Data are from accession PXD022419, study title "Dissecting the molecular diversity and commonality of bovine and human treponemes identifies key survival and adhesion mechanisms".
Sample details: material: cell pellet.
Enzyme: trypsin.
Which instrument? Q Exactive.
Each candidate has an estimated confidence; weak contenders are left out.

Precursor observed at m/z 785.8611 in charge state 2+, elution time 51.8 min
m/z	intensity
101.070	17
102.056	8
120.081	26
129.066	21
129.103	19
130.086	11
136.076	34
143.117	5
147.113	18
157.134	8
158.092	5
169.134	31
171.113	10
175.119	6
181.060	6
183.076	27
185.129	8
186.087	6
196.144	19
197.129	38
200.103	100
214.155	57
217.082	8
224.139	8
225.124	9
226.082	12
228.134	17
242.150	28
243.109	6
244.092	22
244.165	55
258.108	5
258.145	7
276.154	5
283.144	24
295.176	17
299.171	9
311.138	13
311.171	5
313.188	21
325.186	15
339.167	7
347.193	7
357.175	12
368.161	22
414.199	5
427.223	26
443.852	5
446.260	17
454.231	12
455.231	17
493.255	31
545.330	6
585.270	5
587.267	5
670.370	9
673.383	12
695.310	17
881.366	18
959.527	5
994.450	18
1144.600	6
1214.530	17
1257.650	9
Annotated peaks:
ion	m/z
y1	175.119
y4	493.255
y6	695.310
y8	881.366
y9	994.450
y11	1214.530
b2	244.092
b3	357.175
b4	414.199
y1-NH3	158.092
b2-H2O	226.082
b3-H2O	339.167
a1	102.056
imm(F)	120.081
imm(Y)	136.076
Proposed peptide: ENLGYLADSDGFNR
How sure: secure, 99%
Competing matches: none
Mods: none; Calculated monoisotopic mass: 1569.7059 Da; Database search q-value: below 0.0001; Protein match: Hydrolase, alpha/beta domain protein (FUT82_13845, A0A0B7GUP8); Protein positions: 74-87; Order not shown by the fragments: E1-N2, A7-D8, S9-D10, G11-N13
Apparently also in the isolation window: QIAINAGLDGAVVAEK [z=2] - y1 147.113, b2 242.150, y2 276.154, b3 313.188, y3 347.193, y4 446.260, y5 545.330, y7 673.383